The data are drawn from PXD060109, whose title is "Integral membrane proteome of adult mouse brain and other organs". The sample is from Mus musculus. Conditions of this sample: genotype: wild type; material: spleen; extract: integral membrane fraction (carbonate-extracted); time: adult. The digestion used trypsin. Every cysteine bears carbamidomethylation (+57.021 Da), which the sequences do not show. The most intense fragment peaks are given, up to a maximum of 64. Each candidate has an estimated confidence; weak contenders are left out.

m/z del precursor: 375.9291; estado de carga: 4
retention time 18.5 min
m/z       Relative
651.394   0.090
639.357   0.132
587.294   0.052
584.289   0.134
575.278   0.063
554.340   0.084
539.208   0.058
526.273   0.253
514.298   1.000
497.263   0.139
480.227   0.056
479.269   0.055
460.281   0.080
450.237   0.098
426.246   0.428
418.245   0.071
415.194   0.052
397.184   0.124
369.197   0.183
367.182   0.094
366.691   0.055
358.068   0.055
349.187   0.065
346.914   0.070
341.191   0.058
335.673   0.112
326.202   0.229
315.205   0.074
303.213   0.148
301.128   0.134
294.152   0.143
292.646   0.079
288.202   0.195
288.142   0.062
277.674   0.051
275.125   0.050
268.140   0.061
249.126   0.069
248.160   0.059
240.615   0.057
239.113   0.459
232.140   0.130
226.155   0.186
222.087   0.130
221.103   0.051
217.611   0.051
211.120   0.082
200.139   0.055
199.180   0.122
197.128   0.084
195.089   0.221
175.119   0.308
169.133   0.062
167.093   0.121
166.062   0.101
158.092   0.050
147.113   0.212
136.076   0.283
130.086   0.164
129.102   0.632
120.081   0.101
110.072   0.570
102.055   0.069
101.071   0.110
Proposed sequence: EREM(+15.99)QNLSQHGR 0.99
Mods: oxidation on M4
Chemical formula: C58H97N23O22S
Matched intensity: 23%
Bond coverage: 7 of 11
Source protein: Secretory carrier-associated membrane protein 1 (Scamp1, Q8K021)
Position in protein: 105-116
Species: Mus musculus
Peaks accounted for: [(101.071, "imm Q"), (102.055, "a1"), (110.072, "imm H"), (158.092, "y1-17"), (175.119, "y1"), (232.140, "y2"), (240.615, "y4-17^2"), (268.140, "b2-18"), (292.646, "y5^2"), (349.187, "y6^2"), (369.197, "y3"), (397.184, "b3-18"), (415.194, "b3"), (480.227, "y4-17"), (497.263, "y4"), (584.289, "y5")]